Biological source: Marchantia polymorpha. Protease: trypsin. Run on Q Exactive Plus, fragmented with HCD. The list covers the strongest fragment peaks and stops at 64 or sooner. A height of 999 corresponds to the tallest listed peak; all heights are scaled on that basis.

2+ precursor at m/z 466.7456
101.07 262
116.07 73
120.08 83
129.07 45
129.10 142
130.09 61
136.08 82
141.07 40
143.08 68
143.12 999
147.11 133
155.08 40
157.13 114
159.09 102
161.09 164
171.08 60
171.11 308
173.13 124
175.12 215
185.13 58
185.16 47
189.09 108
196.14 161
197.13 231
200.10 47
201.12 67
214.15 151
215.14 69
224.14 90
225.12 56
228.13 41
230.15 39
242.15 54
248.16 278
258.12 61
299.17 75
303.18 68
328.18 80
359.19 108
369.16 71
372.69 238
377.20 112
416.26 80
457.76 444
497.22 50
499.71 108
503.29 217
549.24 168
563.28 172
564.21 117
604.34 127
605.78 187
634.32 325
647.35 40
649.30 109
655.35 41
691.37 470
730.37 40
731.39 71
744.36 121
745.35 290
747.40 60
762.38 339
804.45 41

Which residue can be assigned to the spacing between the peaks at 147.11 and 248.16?
Gap of 101.05 observed, consistent with residue mass 101.05 for threonine (T).

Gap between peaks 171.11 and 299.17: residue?
The observed gap, 128.06, agrees with the residue mass of glutamine (Q), 128.06.

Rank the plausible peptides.
AVQAWETK (almost certain)

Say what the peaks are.
imm(Q): 101.07
y1-H2O: 129.10
y1-NH3: 130.09
a2: 143.12
y1: 147.11
imm(W): 159.09
b2: 171.11
int. QA: 200.10
int. VQ: 228.13
y2-H2O: 230.15
y2: 248.16
int. AW: 258.12
b3: 299.17
y3-H2O: 359.19
y6-H2O^2: 372.69
y3: 377.20
y4: 563.28
y5: 634.32
y6-H2O: 744.36
y6-NH3: 745.35
y6: 762.38

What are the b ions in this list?
b2 and b3.

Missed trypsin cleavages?
No missed cleavages.

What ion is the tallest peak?
mz=143.12; ion=a2; description=the first 2 residues (AV), charge 1+, minus CO

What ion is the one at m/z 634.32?
At m/z 634.32: y5, corresponding to the last 5 residues (AWETK), charge 1+.